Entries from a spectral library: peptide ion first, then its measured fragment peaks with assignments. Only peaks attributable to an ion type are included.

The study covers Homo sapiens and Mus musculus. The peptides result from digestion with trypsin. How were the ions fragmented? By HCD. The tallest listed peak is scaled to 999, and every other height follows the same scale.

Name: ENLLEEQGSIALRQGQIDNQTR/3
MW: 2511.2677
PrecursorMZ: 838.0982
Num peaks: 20
175.12 102 y1
226.08 100 b2-H2O
244.09 385 b2
339.17 184 b3-H2O
357.18 278 b3
452.25 54 b4-H2O
518.27 147 y4
700.37 138 y12^2+
756.91 51 y13^2+
800.42 93 y14^2+
828.94 544 y15^2+
884.45 89 y16-NH3^2+
892.97 386 y16^2+
948.47 97 y17-H2O^2+
957.49 680 y17^2+
1013.00 93 y18-H2O^2+
1013.51 146 y18-NH3^2+
1022.02 999 y18^2+
1078.56 512 y19^2+
1135.11 119 y20^2+
Certainty: 99%